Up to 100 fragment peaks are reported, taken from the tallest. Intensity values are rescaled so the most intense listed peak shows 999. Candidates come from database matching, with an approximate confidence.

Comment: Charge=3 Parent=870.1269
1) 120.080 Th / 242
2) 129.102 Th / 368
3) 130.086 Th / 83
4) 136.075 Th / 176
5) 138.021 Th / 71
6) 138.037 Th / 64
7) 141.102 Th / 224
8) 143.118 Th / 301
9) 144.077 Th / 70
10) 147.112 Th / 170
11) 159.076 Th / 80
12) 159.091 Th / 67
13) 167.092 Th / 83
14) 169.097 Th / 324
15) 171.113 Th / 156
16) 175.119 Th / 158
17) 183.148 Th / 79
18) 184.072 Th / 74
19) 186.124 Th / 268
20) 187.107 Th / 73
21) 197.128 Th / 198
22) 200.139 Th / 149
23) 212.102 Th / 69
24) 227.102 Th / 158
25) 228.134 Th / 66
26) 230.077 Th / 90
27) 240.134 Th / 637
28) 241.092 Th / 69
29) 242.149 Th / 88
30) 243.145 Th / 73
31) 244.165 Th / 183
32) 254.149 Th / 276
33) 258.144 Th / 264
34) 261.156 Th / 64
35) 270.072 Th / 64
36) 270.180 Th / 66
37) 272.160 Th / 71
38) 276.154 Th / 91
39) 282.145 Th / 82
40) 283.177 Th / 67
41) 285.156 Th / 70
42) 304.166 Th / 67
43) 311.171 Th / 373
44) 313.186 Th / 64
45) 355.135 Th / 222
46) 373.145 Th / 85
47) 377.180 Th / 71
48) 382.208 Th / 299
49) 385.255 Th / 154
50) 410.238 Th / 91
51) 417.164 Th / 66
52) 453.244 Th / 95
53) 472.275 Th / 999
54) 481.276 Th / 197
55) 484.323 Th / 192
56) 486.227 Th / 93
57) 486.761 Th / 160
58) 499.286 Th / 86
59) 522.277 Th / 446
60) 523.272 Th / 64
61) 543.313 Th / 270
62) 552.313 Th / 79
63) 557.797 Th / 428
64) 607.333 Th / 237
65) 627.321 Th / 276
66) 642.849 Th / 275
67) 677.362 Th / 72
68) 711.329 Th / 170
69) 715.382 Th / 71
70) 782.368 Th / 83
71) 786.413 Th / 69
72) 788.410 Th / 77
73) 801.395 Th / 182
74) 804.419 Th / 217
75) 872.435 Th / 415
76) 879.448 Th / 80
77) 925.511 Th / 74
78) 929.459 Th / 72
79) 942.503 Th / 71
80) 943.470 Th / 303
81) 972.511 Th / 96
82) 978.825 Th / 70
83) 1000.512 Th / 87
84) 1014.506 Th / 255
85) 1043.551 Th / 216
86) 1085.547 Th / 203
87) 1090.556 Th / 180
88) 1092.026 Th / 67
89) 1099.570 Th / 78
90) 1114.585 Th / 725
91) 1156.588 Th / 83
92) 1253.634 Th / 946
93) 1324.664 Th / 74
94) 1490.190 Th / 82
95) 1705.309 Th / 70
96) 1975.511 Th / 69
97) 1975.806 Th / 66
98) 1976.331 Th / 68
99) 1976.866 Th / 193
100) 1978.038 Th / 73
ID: LGVSAASFAPAAAVAAPAAAAAEEAPVEK (0.99)
PTMs: none
Monoisotopic mass: 2607.3544 Da
Error: +1.7 ppm
Matched intensity: 60%
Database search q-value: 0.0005
Neutral mass: 2607.359 Da
Residues whose order the peaks leave open: L1-G2, S4-A6, S7-A9, P10-A11, V14-A15, P26-V27
Peak assignments: imm F (120.080), y1-H2O (129.102), y1-NH3 (130.086), int AP-CO (141.102), a2 (143.118), y1 (147.112), int SA (159.076), int AP (169.097), b2 (171.113), int VS (187.107), int PV (197.128), int APA (240.134), int AAV (242.149), y2-H2O (258.144), b3 (270.180), y5++ (272.160), y2 (276.154), int AAAA (285.156), int APAA (311.171), int AAAV (313.186), int AASF (377.180), int PAAAA (382.208), b5-H2O (410.238), int PAAAAA (453.244), y4 (472.275), b6-H2O (481.276), b6 (499.286), y5 (543.313), y13++ (627.321), b8-H2O (715.382), b9-H2O (786.413), y7 (801.395), b9 (804.419), y8 (872.435), y9 (943.470), b11 (972.511), y10 (1014.506), b12 (1043.551), y11 (1085.547), b13 (1114.585), y12 (1156.588), y13 (1253.634), y14 (1324.664)

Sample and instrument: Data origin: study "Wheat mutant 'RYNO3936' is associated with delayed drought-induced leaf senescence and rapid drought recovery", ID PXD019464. The origin of the sample is Triticum aestivum. Conditions of this sample: material: leaf. Digestion was done with trypsin. Acquisition instrument: Orbitrap Fusion.